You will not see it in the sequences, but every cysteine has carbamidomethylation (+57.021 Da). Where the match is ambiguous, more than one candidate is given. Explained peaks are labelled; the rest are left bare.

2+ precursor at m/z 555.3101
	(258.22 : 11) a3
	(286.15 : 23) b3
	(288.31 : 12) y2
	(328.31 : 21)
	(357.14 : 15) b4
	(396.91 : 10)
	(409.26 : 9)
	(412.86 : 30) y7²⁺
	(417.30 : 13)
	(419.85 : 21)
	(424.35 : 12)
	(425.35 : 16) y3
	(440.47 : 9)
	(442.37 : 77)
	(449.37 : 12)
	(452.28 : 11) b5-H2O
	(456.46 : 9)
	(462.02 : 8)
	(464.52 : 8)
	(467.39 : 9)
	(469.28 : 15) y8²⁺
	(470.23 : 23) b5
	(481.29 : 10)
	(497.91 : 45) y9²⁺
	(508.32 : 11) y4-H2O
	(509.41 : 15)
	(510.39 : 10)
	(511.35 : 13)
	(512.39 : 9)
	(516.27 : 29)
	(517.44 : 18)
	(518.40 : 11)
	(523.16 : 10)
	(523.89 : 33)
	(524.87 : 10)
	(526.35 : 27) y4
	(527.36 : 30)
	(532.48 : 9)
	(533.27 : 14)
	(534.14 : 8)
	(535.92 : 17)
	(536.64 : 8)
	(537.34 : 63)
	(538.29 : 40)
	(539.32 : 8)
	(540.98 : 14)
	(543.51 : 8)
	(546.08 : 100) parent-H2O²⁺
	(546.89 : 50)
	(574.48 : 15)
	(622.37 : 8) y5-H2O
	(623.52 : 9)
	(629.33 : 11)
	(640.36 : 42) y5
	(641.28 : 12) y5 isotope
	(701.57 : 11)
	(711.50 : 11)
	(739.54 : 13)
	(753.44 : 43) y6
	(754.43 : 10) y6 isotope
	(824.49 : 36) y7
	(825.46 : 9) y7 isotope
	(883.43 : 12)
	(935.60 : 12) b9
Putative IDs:
* DGLALNTHLR 99%
Precursor error: +6.1 ppm | Backbone bonds with an ion: 9 of 9 | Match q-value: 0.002

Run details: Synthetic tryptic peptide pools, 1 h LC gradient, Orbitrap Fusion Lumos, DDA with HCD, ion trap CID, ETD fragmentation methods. Sample details: run type: standard; material: synthetic tryptic peptide pool. These are CID spectra. Fragment m/z values are accurate only to about 0.5. Source: synthetic peptides.